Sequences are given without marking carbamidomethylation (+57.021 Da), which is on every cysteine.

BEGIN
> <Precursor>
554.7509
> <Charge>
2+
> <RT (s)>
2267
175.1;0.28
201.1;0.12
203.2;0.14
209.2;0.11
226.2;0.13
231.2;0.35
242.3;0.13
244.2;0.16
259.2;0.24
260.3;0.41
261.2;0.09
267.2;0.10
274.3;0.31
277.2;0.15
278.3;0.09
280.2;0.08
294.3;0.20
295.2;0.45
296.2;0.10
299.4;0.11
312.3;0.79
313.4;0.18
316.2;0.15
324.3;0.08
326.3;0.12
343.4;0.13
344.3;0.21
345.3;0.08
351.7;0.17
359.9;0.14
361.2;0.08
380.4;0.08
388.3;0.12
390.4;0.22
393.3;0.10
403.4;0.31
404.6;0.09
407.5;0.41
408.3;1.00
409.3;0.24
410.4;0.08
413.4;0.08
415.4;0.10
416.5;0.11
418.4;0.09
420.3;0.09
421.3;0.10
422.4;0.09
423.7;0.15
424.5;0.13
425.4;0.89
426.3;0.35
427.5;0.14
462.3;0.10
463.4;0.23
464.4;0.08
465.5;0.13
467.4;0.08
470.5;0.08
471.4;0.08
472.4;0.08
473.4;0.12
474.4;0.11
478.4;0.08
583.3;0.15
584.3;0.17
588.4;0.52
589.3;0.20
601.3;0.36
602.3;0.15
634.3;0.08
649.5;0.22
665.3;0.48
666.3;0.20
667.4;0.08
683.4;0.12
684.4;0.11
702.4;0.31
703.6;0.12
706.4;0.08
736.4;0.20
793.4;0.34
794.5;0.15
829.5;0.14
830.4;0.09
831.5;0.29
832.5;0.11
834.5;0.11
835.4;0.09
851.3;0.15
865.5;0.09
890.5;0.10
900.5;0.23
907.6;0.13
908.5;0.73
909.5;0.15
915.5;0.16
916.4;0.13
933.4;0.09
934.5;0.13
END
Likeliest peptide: AEDGSM(ox)VEVR
Reliability: probable
Mods: oxidation on M6
Theoretical neutral mass: 1107.4866 Da
Precursor mass error: +0.5 ppm
Share of listed intensity explained: 18%
Backbone bonds with an ion: 7 of 9
Protein's organism: Bdellovibrio bacteriovorus
Measured neutral mass: 1107.487 Da
Labelled peaks:
- 175.1: y1
- 274.3: y2
- 403.4: y3
- 649.5: y5
- 736.4: y6
- 793.4: y7
- 908.5: y8
- 201.1: b2
- 316.2: b3
- 706.4: b7
- 934.5: b9
- 890.5: y8-H2O
- 404.6: y3 13C
- 794.5: y7 13C
- 909.5: y8 13C

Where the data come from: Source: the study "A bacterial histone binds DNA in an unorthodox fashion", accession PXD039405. The sample: organism: Bdellovibrio bacteriovorus; material: cells; extract: sucrose gradient top fraction (soluble cytosolic proteins); method: LTQ Orbitrap Velos, CID, 120 min stepped gradient. Proteins were proteolysed with trypsin. The data were collected using CID fragmentation. Fragment masses are of low resolution, good to about 0.5 m/z.